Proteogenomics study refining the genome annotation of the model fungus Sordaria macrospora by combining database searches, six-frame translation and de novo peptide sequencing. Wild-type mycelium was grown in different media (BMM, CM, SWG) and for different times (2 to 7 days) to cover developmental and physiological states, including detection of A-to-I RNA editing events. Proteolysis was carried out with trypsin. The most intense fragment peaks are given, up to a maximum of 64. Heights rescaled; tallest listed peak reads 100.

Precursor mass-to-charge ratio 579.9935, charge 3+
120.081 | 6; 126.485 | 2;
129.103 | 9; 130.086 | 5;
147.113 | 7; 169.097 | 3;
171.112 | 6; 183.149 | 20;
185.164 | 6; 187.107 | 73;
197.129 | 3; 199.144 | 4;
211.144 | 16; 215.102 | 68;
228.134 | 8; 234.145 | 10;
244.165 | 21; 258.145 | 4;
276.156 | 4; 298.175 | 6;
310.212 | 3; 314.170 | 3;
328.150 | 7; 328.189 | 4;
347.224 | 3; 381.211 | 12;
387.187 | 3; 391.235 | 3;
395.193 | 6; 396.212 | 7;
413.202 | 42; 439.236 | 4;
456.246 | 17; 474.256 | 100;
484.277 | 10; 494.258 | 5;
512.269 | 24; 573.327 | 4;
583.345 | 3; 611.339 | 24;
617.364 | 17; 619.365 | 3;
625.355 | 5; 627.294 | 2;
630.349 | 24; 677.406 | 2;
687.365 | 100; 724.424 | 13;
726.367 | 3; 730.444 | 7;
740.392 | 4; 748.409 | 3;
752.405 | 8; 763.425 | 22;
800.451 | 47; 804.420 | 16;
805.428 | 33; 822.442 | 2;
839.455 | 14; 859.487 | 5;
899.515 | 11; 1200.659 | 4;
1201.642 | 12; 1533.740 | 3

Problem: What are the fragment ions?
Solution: [(147.113, "y1"), (276.156, "y2"), (474.256, "y4"), (573.327, "y5"), (630.349, "y6"), (687.365, "y7"), (800.451, "y8"), (899.515, "y9"), (1200.659, "y12"), (215.102, "b2"), (328.189, "b3"), (625.355, "b6"), (740.392, "b7"), (839.455, "b8"), (129.103, "y1-H2O"), (130.086, "y1-NH3"), (258.145, "y2-H2O"), (456.246, "y4-H2O"), (187.107, "a2"), (171.112, "int(IG)"), (183.149, "int(LP-CO)"), (197.129, "int(VP)"), (199.144, "int(VV)"), (211.144, "int(LP)"), (228.134, "int(IGG)"), (298.175, "int(PLS)"), (310.212, "int(VLP)"), (314.170, "int(DVV)"), (328.150, "int(PTE)"), (413.202, "int(PLSD)"), (512.269, "int(PLSDV)"), (611.339, "int(PLSDVV)")]

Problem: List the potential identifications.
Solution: DVLPLSDVVIGGVPTEK
Certainty: very high

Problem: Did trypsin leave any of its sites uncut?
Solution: No missed sites.

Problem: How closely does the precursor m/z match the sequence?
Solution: The error is +1.5 ppm, given a calculated m/z of 579.9926.

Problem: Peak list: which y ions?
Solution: y1, y2, y4, y5, y6, y7, y8, y9 and y12.